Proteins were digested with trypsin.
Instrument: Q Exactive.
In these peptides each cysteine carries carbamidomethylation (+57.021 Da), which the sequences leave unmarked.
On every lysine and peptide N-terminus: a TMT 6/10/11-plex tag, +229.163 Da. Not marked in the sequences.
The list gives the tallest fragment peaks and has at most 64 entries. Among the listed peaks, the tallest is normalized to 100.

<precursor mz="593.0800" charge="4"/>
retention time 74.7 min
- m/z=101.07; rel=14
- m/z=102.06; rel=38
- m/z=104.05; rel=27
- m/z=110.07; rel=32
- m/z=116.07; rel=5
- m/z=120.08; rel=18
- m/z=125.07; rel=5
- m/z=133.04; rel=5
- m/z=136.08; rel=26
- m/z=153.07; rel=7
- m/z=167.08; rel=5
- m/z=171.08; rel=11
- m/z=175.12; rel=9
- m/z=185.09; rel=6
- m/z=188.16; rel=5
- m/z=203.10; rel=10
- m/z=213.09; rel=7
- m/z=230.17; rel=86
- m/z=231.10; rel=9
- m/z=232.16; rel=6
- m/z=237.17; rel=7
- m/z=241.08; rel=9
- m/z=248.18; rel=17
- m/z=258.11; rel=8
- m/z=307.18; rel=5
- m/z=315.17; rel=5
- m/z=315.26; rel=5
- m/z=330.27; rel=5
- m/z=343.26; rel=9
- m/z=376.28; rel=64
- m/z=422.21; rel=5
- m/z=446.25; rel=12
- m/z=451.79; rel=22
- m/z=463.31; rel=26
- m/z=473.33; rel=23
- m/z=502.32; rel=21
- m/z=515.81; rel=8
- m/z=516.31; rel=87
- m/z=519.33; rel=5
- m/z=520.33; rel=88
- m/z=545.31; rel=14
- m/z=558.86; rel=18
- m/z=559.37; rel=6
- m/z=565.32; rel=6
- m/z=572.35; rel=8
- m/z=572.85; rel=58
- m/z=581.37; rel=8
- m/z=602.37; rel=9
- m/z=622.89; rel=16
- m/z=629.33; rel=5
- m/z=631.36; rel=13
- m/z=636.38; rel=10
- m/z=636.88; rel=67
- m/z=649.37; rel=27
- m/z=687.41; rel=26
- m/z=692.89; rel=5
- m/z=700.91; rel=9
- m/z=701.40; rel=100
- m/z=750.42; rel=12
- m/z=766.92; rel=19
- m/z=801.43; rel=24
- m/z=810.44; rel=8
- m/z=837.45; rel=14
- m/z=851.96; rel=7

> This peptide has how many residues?
15 amino acid residues.

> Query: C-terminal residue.
Lysine (K)

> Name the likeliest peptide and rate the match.
ISDKELQEMSTEGSK, probability 0.99

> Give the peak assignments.
m/z 701.40: b8++
m/z 520.33: y3
m/z 516.31: b5++
m/z 230.17: cleaved tag
m/z 636.88: b7++
m/z 376.28: y1
m/z 572.85: b6++
m/z 102.06: imm E
m/z 104.05: imm M
m/z 649.37: y4
m/z 463.31: y2
m/z 801.43: b10-H2O++
m/z 451.79: b4++
m/z 502.32: y3-H2O
m/z 766.92: b9++
m/z 101.07: imm Q
m/z 837.45: y6
m/z 545.31: b3
m/z 631.36: y4-H2O
m/z 750.42: y5
m/z 203.10: internal TE-CO
m/z 343.26: b1
m/z 231.10: internal TE
m/z 810.44: b10++
m/z 258.11: internal QE
m/z 851.96: b11-H2O++
m/z 213.09: internal TE-H2O
m/z 232.16: y2++
m/z 315.26: a1
m/z 692.89: b8-NH3++